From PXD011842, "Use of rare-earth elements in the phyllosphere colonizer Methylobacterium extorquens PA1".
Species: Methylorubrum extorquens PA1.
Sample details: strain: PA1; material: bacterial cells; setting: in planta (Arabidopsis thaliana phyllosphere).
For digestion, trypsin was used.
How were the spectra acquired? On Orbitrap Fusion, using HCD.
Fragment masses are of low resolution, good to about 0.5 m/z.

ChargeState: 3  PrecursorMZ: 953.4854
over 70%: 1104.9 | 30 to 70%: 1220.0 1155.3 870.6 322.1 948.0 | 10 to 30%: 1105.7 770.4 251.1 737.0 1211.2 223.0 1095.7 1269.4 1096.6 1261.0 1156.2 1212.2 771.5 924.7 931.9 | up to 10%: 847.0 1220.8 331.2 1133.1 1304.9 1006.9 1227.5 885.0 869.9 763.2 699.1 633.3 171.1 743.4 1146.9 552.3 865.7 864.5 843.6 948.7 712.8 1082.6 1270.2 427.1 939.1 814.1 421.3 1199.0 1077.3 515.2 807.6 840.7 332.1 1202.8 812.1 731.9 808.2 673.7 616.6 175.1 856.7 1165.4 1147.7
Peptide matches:
#1 SYAVETPVNEQVNLREENVQVERR, probability 90%
PTMs: none
Calculated mass: 2857.4318 Da
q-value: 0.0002
Peak labels:
y1+: 175.1
a2+: 223.0
b2+: 251.1
b3+: 322.1
y2+: 331.2
b4+: 421.3
y18+++: 737.0
y19+++: 770.4
y22+++: 870.6
y14++: 885.0
y23+++: 924.7
y16++: 1006.9
y18-H2O++: 1095.7
y18++: 1104.9
y19++: 1155.3
y20++: 1220.0
y21++: 1269.4
y22++: 1304.9